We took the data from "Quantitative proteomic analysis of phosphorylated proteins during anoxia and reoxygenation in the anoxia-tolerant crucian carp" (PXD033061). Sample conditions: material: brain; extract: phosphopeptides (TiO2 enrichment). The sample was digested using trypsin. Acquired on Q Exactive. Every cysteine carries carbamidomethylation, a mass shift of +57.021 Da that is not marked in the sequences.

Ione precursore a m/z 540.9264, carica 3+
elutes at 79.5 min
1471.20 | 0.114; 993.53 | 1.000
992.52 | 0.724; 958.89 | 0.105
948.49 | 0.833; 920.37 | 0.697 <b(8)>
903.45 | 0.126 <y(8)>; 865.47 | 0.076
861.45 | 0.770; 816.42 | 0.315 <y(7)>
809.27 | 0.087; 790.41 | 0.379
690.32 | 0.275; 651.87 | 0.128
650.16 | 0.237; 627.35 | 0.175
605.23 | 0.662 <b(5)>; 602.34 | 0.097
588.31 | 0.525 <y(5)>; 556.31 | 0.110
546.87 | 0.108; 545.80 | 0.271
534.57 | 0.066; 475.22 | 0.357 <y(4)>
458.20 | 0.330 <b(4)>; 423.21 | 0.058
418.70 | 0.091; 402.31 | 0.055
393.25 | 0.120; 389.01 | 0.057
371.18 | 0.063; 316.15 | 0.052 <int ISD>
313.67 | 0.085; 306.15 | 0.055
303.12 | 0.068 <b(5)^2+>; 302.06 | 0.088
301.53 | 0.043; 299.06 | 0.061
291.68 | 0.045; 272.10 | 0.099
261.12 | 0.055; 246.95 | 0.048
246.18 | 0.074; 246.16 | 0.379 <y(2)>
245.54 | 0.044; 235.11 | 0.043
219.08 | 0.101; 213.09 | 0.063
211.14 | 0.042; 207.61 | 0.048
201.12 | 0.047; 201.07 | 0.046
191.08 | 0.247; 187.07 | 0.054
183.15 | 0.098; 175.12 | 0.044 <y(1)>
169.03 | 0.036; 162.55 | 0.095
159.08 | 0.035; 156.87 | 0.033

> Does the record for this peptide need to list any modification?
Modified: yes (oxidation on M5).

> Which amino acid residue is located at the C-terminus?
R, that is, arginine.

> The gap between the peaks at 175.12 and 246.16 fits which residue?
A gap of 71.04 fits alanine (A), residue mass 71.04.

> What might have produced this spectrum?
ARDDM[Oxidation]ISDLLNDAR (99%)

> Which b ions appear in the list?
b4, b5 and b8.

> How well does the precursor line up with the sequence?
From the calculated m/z, 540.9264, an error of 0.0 ppm follows.

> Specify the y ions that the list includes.
y1, y2, y4, y5, y7 and y8.

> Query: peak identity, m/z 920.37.
The peak at m/z 920.37 is b(8): the first 8 residues (ARDDMISD), charge 1+.